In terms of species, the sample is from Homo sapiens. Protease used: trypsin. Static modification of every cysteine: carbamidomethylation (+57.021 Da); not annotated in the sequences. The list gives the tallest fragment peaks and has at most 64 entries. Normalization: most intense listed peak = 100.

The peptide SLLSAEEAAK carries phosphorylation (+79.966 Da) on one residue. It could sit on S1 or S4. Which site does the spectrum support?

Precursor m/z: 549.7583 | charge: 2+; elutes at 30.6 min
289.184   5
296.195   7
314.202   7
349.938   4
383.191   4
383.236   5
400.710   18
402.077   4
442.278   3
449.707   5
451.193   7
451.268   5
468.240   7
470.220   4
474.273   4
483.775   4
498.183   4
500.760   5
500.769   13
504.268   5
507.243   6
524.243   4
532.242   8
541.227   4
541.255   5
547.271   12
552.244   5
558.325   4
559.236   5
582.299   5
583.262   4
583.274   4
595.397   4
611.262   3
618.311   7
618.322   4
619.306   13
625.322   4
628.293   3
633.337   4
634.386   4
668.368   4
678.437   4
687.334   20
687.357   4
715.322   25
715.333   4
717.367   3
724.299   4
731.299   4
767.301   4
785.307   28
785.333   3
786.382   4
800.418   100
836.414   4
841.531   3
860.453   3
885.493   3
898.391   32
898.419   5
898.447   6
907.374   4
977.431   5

Site: S4. Peptide: SLLS[+79.9663]AEEAAK. The evidence from b_3+ at 314.202, y_7+ at 785.307 and y_8+ at 898.391 fits S4 and not S1.

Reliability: near certain, 99%
Annotated peaks: y_3+ at 289.18, b_3-H2O+ at 296.20, b_3+ at 314.20, b_4-H3PO4+ at 383.24, y_8-H3PO4++ at 400.71, y_8++ at 449.71, prec-H3PO4++ at 500.77, a_5+ at 524.24, prec-NH3++ at 541.26, y_5+ at 547.27, b_5+ at 552.24, y_6+ at 618.31, y_7-H3PO4+ at 687.33, y_7-H2O+ at 767.30, y_7+ at 785.31, y_8-H3PO4+ at 800.42, y_8+ at 898.39